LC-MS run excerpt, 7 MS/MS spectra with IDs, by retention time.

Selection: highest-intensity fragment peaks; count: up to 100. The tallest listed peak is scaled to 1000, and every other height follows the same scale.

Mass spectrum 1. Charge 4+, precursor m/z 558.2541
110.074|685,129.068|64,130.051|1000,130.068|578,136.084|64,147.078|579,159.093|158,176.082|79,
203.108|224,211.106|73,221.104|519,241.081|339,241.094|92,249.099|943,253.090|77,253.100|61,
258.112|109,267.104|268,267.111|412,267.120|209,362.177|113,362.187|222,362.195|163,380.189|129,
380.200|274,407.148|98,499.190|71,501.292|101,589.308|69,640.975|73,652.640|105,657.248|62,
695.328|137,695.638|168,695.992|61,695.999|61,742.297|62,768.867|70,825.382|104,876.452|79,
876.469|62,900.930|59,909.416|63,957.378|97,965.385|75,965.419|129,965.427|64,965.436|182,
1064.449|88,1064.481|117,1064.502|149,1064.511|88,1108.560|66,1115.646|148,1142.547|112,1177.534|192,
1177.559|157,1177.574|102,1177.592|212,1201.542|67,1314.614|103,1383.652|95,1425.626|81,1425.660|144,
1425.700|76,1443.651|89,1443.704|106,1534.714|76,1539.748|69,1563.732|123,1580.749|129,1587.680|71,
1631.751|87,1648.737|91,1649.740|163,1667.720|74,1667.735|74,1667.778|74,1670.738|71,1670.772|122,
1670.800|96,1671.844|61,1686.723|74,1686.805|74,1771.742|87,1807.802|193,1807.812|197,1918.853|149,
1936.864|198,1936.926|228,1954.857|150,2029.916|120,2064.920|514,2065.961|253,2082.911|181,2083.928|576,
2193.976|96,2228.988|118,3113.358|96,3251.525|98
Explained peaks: 147.08 [y1] | 267.11 [b2] | 380.19 [b3] | 1142.55 [b9] | 1443.65 [b11] | 1580.75 [b12] | 1667.74 [b13] | 1954.86 [b15] | 2083.93 [b16] | 695.33 [b16^3] | 129.07 [y1-H2O] | 130.05 [y1-NH3] | 258.11 [y2-H2O] | 2082.91 [y16-H2O] | 249.10 [b2-H2O] | 362.19 [b3-H2O] | 589.31 [b5-H2O] | 1425.66 [b11-H2O] | 1563.73 [b12-NH3] | 1649.74 [b13-H2O] | 825.38 [b13-H2O^2] | 1936.86 [b15-H2O] | 2065.96 [b16-H2O] | 253.09 [DH internal] | 110.07 [Imm-H] | 159.09 [Imm-W]
Leading candidate: EHLVQYRTDWDHSWTEQ
Est. probability: 99%
Calculated mass: 2228.9875 Da | Precursor mass error: -0.1 ppm | Intensity explained: 42% | Observed mass: 2228.987 Da

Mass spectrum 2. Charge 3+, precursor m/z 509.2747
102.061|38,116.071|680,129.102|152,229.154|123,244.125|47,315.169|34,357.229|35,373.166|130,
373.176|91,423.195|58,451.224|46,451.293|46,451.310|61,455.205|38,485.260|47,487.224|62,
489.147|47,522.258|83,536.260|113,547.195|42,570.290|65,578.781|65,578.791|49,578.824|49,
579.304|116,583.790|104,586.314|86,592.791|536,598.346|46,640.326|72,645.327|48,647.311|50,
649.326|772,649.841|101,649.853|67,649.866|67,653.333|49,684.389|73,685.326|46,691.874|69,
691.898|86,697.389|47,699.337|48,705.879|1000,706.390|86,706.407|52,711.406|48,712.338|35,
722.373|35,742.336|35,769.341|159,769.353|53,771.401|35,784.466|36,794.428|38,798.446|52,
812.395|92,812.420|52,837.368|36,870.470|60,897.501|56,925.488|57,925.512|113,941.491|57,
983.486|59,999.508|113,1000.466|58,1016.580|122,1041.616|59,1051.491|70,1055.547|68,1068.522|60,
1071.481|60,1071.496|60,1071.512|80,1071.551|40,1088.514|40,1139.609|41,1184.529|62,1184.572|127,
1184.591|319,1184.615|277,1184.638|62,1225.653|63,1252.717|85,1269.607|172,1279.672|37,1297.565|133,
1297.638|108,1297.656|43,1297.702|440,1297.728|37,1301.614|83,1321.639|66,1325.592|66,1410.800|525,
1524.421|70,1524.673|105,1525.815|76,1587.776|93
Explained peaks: 116.07 [y1] | 229.15 [y2] | 784.47 [y7] | 699.34 [y13^2] | 244.13 [b2] | 373.18 [b3] | 685.33 [b6] | 1000.47 [b9] | 1071.50 [b10] | 536.26 [b10^2] | 1184.57 [b11] | 592.79 [b11^2] | 1297.66 [b12] | 649.33 [b12^2] | 1410.80 [b13] | 705.88 [b13^2] | 583.79 [b11-H2O^2] | 1279.67 [b12-H2O] | 640.33 [b12-H2O^2] | 697.39 [b13-NH3^2] | 1525.82 [p] | 706.39 [b13^2 M+1]
Leading candidate: KDEPKSGEEALIIP
Est. probability: 99%
Calculated mass: 1524.8035 Da | Precursor mass error: -0.8 ppm | Intensity explained: 44% | Observed mass: 1524.802 Da

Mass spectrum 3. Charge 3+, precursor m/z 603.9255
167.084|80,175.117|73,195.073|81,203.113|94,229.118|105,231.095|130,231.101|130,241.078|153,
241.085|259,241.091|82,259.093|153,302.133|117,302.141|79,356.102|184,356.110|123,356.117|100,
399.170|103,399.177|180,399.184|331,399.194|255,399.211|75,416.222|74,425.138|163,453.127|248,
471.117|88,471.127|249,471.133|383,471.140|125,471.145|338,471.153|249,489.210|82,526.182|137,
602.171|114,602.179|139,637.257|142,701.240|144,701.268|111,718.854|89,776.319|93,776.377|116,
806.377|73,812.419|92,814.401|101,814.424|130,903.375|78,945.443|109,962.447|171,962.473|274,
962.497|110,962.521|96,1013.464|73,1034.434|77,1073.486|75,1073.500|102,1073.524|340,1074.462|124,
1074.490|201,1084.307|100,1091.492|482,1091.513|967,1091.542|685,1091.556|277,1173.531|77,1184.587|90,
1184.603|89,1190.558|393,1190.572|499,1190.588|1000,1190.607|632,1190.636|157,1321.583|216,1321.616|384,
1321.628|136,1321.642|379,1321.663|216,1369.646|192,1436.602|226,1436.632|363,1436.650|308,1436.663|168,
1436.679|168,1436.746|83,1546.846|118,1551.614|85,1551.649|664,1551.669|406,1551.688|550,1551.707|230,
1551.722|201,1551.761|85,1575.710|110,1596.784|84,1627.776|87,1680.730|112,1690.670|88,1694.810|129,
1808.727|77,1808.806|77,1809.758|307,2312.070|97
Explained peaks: 175.12 [y1] | 416.22 [y6^2] | 962.47 [y7] | 1091.51 [y8] | 1190.59 [y9] | 1321.63 [y10] | 1436.65 [y11] | 1551.67 [y12] | 1680.73 [y13] | 259.09 [b2] | 814.40 [y6-NH3] | 945.44 [y7-NH3] | 1073.50 [y8-H2O] | 1074.49 [y8-NH3] | 1173.53 [y9-NH3] | 241.09 [b2-H2O] | 356.11 [b3-H2O] | 471.13 [b4-H2O] | 602.18 [b5-H2O] | 701.24 [b6-H2O] | 231.10 [a2] | 1809.76 [p]
Leading candidate: EEDDMVEMEEERLR
Est. probability: 99%
Calculated mass: 1808.7557 Da | Precursor mass error: -0.6 ppm | Intensity explained: 28% | Observed mass: 1808.755 Da

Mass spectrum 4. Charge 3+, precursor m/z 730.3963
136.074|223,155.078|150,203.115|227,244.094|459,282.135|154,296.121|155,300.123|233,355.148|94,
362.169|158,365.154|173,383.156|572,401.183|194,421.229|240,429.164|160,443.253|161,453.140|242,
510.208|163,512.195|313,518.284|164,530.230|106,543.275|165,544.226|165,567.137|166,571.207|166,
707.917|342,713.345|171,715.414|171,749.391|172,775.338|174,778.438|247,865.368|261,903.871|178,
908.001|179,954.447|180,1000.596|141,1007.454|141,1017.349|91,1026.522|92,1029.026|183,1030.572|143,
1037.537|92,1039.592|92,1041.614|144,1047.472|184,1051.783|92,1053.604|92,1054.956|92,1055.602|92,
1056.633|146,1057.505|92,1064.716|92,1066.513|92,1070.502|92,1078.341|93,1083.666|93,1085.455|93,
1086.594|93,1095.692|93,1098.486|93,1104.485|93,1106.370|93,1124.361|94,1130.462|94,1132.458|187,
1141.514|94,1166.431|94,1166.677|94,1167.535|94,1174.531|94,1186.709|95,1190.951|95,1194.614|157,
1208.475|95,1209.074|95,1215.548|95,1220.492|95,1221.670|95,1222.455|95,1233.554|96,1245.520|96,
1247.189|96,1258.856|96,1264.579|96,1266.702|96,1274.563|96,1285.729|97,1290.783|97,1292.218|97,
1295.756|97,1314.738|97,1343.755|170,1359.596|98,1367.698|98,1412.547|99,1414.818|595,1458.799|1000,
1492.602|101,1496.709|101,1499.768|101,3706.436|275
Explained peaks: 775.34 [y7] | 1132.46 [y10] | 1186.71 [b11] | 1285.73 [b12] | 1414.82 [b13] | 707.92 [b13^2] | 908.00 [b17^2] | 1029.03 [b19^2] | 244.09 [y2-H2O]
Leading candidate: KTLTGKTITLEVEPSDTIEN
Est. probability: 90%
Calculated mass: 2188.1475 Da | Precursor mass error: +9.0 ppm | Intensity explained: 15% | Observed mass: 2188.167 Da

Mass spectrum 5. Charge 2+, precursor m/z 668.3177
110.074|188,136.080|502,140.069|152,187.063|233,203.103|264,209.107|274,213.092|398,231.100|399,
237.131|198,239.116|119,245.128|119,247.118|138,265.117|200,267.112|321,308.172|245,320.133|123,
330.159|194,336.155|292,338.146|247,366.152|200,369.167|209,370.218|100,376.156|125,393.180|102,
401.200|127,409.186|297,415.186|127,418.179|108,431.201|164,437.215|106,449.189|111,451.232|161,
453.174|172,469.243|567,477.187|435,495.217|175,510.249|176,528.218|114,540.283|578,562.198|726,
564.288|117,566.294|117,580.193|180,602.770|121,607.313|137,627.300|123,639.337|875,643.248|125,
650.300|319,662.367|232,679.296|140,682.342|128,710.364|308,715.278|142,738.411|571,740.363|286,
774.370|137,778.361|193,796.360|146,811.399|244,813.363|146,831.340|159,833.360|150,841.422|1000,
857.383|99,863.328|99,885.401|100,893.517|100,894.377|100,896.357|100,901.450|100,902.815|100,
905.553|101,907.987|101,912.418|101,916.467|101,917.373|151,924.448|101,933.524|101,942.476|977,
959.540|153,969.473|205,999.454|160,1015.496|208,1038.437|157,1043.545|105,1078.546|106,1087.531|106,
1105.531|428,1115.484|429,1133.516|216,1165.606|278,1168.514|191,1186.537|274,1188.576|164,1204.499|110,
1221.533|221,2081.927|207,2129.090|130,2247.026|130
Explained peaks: 469.24 [y4] | 540.28 [y5] | 639.34 [y6] | 738.41 [y7] | 841.42 [y8] | 942.48 [y9] | 1105.53 [y10] | 231.10 [b2] | 495.22 [b4] | 796.36 [b7] | 1133.52 [b10] | 1204.50 [b11] | 602.77 [b11^2] | 451.23 [y4-H2O] | 924.45 [y9-H2O] | 1087.53 [y10-H2O] | 1188.58 [y11-H2O] | 213.09 [b2-H2O] | 376.16 [b3-H2O] | 477.19 [b4-H2O] | 580.19 [b5-H2O] | 679.30 [b6-H2O] | 778.36 [b7-H2O] | 1115.48 [b10-H2O] | 1186.54 [b11-H2O] | 203.10 [a2] | 366.15 [a3] | 209.11 [AH internal] | 239.12 [HE-CO internal] | 265.12 [TY internal] | 267.11 [HE internal] | 308.17 [VAH internal] | 320.13 [AHE-H2O internal] | 338.15 [AHE internal] | 409.19 [AHEA internal] | 437.22 [VAHE internal] | 110.07 [Imm-H]
Leading candidate: ETYTCVVAHEAL
Est. probability: 99%
Calculated mass: 1334.6177 Da | Precursor mass error: +2.4 ppm | Intensity explained: 52% | Observed mass: 1334.621 Da

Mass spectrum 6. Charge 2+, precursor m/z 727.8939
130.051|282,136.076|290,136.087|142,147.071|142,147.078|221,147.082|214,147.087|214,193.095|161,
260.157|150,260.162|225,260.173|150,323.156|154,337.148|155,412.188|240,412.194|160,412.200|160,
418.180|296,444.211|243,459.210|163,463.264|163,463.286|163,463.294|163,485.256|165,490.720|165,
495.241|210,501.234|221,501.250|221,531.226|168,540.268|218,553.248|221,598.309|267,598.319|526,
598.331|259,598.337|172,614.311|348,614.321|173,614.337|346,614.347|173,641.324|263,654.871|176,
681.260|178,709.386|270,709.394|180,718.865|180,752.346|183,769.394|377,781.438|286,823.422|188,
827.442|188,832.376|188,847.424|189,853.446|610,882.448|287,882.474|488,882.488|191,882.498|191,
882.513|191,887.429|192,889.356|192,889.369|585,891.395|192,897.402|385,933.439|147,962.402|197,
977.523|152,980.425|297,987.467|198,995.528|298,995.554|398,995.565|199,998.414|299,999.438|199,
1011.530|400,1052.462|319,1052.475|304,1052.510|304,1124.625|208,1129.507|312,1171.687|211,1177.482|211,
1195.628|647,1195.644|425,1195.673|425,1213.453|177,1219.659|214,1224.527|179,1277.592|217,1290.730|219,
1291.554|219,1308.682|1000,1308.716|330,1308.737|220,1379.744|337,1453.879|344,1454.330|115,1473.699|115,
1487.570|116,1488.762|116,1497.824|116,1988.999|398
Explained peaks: 147.08 [y1] | 260.16 [y2] | 1171.69 [y10] | 412.19 [b4] | 540.27 [b5] | 641.32 [b6] | 769.39 [b7] | 882.47 [b8] | 995.55 [b9] | 1124.63 [b10] | 1195.63 [b11] | 598.32 [b11^2] | 1308.72 [b12] | 654.87 [b12^2] | 130.05 [y1-NH3] | 752.35 [b7-NH3] | 977.52 [b9-H2O] | 1290.73 [b12-H2O] | 718.87 [p-H2O^2]
Leading candidate: APDQKTQLIEALQ
Est. probability: 99%
Calculated mass: 1453.7777 Da | Precursor mass error: -3.0 ppm | Intensity explained: 22% | Observed mass: 1453.773 Da

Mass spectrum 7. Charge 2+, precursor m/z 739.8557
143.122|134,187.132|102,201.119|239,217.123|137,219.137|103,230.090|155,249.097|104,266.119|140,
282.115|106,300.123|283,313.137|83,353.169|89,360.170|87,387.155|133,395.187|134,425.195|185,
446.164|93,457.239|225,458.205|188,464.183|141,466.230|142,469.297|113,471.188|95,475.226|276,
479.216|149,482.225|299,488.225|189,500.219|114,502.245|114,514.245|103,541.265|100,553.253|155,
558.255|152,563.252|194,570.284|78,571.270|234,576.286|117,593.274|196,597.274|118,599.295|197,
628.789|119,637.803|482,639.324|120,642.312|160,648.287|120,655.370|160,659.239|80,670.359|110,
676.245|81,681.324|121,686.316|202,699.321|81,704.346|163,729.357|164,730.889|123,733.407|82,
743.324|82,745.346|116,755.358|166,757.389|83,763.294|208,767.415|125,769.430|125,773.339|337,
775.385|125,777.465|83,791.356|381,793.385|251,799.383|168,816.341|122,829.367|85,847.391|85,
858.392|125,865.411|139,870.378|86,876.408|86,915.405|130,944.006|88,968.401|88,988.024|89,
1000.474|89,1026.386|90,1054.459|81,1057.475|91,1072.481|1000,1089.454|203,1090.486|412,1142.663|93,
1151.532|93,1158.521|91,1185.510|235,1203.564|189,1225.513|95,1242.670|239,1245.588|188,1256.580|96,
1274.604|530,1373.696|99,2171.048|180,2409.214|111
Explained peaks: 775.39 [y8] | 1151.53 [y11] | 475.23 [b4] | 576.29 [b5] | 704.35 [b6] | 791.36 [b7] | 1090.49 [b10] | 1203.56 [b11] | 1274.60 [b12] | 1373.70 [b13] | 670.36 [y7-H2O] | 757.39 [y8-H2O] | 558.26 [b5-H2O] | 686.32 [b6-H2O] | 773.34 [b7-H2O] | 1072.48 [b10-H2O] | 1256.58 [b12-H2O] | 201.12 [a2] | 282.12 [SPD-H2O internal] | 300.12 [SPD internal] | 387.16 [SPDS internal] | 464.18 [M[+15.9949]TQS internal]
Leading candidate: DIVM[+15.9949]TQSPDSLAVS
Est. probability: 99%
Calculated mass: 1477.6970 Da | Precursor mass error: -0.1 ppm | Intensity explained: 33% | Observed mass: 1477.697 Da

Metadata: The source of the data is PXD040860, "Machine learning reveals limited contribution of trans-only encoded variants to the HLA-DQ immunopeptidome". Sampled organism(s): Homo sapiens. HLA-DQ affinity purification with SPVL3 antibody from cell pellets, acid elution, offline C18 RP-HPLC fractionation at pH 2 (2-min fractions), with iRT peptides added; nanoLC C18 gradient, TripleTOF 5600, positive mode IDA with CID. Experimental condition: run type: fraction series; strain: IHW09093; material: HLA-homozygous B lymphoblastoid cells; medium: RPMI with 15% fetal bovine serum and sodium pyruvate; extract: HLA-DQ-bound peptides (SPVL3 antibody affinity eluate); fraction: RP-HPLC fraction 21. The spectra come from peptides that were not subjected to protease digestion. Note that the instrument was TripleTOF 5600.